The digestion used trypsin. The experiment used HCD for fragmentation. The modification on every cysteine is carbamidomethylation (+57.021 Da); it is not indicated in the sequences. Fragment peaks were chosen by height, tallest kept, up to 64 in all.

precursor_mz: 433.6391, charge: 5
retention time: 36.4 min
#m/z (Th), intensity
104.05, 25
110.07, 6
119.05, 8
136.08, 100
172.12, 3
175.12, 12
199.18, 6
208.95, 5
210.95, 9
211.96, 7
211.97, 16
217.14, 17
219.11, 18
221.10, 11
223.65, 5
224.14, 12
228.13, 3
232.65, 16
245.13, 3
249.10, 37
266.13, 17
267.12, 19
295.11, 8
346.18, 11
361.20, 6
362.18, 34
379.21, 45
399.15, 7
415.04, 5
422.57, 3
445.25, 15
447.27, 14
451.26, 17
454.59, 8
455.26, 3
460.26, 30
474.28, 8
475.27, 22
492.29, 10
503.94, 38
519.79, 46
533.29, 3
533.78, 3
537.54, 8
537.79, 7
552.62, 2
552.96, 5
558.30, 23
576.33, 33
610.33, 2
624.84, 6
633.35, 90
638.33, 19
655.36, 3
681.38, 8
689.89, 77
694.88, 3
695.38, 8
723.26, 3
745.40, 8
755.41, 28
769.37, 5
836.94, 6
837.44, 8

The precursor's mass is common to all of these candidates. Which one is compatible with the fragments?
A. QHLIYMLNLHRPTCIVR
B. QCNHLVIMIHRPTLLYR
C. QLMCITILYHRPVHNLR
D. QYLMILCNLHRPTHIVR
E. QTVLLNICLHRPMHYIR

Select A (QHLIYMLNLHRPTCIVR). Count the b and y ions that match: 17 for A, 1 for B, 1 for C, 1 for D and 1 for E.

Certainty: 0.99
Fragment matches:
175.12 → y1
745.40 → y6
451.26 → y7²⁺
519.79 → y8²⁺
576.33 → y9²⁺
633.35 → y10²⁺
422.57 → y10³⁺
689.89 → y11²⁺
460.26 → y11³⁺
755.41 → y12²⁺
503.94 → y12³⁺
836.94 → y13²⁺
558.30 → y13³⁺
266.13 → b2
379.21 → b3
492.29 → b4
655.36 → b5
624.84 → y10-NH3²⁺
681.38 → y11-NH3²⁺
249.10 → b2-NH3
361.20 → b3-H2O
362.18 → b3-NH3
474.28 → b4-H2O
475.27 → b4-NH3
638.33 → b5-NH3
769.37 → b6-NH3
217.14 → internal ML-CO
228.13 → internal LN
245.13 → internal ML
267.12 → internal YM-CO
295.11 → internal YM
104.05 → imm. M
110.07 → imm. H
136.08 → imm. Y
837.44 → y13²⁺ M+1